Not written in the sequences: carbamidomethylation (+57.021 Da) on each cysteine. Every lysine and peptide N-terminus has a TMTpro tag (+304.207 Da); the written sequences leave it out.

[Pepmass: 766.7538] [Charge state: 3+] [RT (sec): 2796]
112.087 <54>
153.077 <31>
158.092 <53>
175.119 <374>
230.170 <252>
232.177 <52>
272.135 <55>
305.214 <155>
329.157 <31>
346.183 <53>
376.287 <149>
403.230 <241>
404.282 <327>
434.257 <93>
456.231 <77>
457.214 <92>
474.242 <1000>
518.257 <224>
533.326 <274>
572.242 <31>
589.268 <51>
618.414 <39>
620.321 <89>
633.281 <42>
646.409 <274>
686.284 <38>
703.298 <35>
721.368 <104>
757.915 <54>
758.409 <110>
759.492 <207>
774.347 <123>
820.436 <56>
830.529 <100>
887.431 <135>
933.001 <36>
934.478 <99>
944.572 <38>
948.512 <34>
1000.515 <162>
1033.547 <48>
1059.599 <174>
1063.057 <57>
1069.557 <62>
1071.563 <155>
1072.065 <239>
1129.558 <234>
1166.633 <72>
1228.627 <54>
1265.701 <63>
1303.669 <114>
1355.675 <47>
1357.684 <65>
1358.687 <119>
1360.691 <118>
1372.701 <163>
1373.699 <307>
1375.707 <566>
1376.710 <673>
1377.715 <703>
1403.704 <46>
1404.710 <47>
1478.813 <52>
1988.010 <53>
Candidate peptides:
#1 EGETVNVVTKDDVER, 0.99
Chemical formula: C85[13C]14H166N22[15N]4O35
Calculated monoisotopic mass: 2297.2360 Da
Mass error: +1.6 ppm
Intensity explained: 20%
Order taken from the database: G2-E3, T9-K10, V13-E14
Peak annotations:
m/z 175.12: y1
m/z 403.23: y3
m/z 518.26: y4
m/z 305.21: tag ion
m/z 721.37: b4
m/z 934.48: b6
m/z 434.26: b1
m/z 620.32: b3
m/z 1166.63: y7
m/z 1265.70: y8
m/z 820.44: b5
m/z 112.09: imm(R-NH3)
m/z 158.09: y1-NH3
m/z 1478.81: y10
m/z 1033.55: b7
m/z 633.28: y5
m/z 933.00: y14 2+
m/z 948.51: b12 2+
Probably co-isolated: VEIIANDQGNR, 2+, precursor 766.92. Ions: y3 346.18, y4 474.24, b2 533.33, y5 589.27, b3 646.41, b4 759.49, y7 774.35, b5 830.53, y8 887.43, b6 944.57, y9 1000.52, b7 1059.60, y10 1129.56

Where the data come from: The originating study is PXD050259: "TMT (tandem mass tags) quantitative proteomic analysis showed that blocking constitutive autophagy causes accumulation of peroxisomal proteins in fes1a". The sample material stems from Arabidopsis thaliana. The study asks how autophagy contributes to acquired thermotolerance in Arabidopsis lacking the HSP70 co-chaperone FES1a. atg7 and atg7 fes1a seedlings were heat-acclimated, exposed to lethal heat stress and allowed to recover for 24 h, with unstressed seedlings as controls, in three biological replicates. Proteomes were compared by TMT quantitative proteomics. Sample details: material: seedlings; medium: MS solid medium. The proteins had been digested by trypsin. Setup: Q Exactive HF, HCD.